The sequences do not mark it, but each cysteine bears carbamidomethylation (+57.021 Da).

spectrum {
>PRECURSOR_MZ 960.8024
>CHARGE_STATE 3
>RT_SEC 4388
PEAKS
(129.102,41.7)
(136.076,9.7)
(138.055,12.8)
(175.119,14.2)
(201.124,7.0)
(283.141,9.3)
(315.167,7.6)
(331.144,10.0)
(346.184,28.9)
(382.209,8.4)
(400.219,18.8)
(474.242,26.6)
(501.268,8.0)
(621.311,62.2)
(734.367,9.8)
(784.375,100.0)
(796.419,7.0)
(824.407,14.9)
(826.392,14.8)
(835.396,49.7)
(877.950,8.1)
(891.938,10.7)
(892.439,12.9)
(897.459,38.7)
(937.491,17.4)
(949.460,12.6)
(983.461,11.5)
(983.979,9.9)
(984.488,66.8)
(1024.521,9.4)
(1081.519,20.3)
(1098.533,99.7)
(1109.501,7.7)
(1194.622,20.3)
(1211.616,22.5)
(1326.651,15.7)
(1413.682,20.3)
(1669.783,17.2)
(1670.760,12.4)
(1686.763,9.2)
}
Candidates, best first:
* GDKVTWHLSGLGSESDINSLYFQGNR: very high, 99%
Mods: none; Explained intensity: 84%; Backbone bonds with an ion: 17 of 25; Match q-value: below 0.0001; Source protein: Hephaestin (cp, A0A8C4EIT7); Location: 625-650; Protein's organism: Dicentrarchus labrax; Observed mass: 2879.385 Da
Annotated peaks:
Imm-Y 136.08
y1+ 175.12
internal-VT 201.12
b3-H2O+ 283.14
internal-INS 315.17
y3+ 346.18
b4-H2O+ 382.21
b4+ 400.22
y4+ 474.24
b5+ 501.27
y5+ 621.31
b14++ 734.37
y6+ 784.38
b7+ 824.41
b16-H2O++ 826.39
b16++ 835.40
b17++ 891.94
b17++ isotope 892.44
y7+ 897.46
b8+ 937.49
b19-H2O++ 983.46
y8+ 984.49
b9+ 1024.52
y9+ 1098.53
b11+ 1194.62
y10+ 1211.62
y11+ 1326.65
y12+ 1413.68
b16+ 1669.78
y15+ 1686.76

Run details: Organism(s): Dicentrarchus labrax. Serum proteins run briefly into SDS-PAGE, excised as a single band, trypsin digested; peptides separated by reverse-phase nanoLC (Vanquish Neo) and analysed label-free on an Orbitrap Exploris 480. Experimental condition: material: blood serum. The sample was digested using trypsin. Instrument | Orbitrap Exploris 480.